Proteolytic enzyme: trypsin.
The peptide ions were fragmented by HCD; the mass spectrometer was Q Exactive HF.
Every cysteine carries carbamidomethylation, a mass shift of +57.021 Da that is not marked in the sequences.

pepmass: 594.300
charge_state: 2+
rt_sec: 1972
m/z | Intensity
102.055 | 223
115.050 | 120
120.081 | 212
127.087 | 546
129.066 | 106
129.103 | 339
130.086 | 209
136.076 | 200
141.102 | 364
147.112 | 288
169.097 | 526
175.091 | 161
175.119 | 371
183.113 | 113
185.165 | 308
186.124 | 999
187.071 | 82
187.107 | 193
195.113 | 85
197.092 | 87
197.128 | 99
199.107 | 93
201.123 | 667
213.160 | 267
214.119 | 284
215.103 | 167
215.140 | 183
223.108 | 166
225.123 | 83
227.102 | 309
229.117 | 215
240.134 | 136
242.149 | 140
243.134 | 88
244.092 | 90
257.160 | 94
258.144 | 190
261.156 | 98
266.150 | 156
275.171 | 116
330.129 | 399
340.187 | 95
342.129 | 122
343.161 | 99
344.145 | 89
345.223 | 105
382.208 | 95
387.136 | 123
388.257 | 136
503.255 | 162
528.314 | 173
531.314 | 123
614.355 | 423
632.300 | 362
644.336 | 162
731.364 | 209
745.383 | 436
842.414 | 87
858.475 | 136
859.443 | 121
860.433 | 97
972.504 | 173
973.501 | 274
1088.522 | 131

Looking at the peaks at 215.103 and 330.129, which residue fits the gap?
A difference of 115.026 is observed; it matches aspartate (D), residue mass 115.027.

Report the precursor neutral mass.
The value is 1186.585 Da, the product of (m/z − 1.00728) and 2.

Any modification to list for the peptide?
Nope.

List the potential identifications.
* VDDLLEEQAR (confidence 99%)

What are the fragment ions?
ion	m/z
Imm-E	102.055
y1	175.119
a2	187.107
b2-H2O	197.092
b2	215.103
b3	330.129
int(DDL)	344.145
y4	503.255
y5	632.300
y6	745.383
y7	858.475
y8	973.501
y9	1088.522

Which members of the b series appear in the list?
b2 and b3.

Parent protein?
Uncharacterized protein (PHATRDRAFT_48198, B7G6B4), residues 195 to 204.

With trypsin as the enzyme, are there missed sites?
It has none.

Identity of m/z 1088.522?
Ion y9 is the peak at m/z 1088.522: the last 9 residues (DDLLEEQAR), charge 1+.